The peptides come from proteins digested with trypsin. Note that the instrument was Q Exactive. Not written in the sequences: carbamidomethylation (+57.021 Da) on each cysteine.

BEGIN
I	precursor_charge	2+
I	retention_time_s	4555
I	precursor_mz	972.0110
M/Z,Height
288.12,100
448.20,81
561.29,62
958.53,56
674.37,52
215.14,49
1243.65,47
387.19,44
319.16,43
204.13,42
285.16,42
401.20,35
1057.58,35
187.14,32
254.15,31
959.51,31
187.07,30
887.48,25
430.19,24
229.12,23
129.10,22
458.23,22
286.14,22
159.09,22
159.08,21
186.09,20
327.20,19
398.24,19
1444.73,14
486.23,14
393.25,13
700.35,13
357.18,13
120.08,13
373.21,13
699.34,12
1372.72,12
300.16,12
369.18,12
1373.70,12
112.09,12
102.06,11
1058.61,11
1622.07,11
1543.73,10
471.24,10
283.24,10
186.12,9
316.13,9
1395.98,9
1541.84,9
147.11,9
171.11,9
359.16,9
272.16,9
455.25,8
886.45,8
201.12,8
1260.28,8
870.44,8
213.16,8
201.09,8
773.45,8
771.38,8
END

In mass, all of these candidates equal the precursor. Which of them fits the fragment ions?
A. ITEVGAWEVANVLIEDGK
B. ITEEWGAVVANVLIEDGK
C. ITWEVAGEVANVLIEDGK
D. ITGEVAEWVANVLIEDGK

D, i.e. ITGEVAEWVANVLIEDGK. Compare the matched b and y ions: 13 for A, 12 for B, 14 for C and 17 for D.

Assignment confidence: firm, 99%
Matched peaks: [(102.06, "E immonium"), (129.10, "y1-H2O"), (147.11, "y1"), (159.08, "int(TG)"), (159.09, "W immonium"), (171.11, "int(VA)"), (186.09, "int(AN)"), (186.12, "y2-H2O"), (187.07, "int(GE)"), (187.14, "a2"), (201.09, "int(AE)"), (201.12, "int(EV-CO)"), (204.13, "y2"), (213.16, "int(VL)"), (215.14, "b2"), (229.12, "int(EV)"), (254.15, "b3-H2O"), (272.16, "b3"), (285.16, "int(VAN)"), (286.14, "int(GEV)"), (288.12, "int(TGE)"), (300.16, "int(EVA)"), (316.13, "int(EW)"), (319.16, "y3"), (327.20, "int(NVL)"), (357.18, "int(GEVA)"), (373.21, "a4"), (387.19, "int(TGEV)"), (398.24, "int(ANVL)"), (401.20, "b4"), (430.19, "y4-H2O"), (448.20, "y4"), (486.23, "int(VAEW)"), (561.29, "y5"), (674.37, "y6"), (700.35, "b7"), (773.45, "y7"), (886.45, "b8"), (887.48, "y8"), (958.53, "y9"), (1057.58, "y10"), (1243.65, "y11"), (1372.72, "y12")]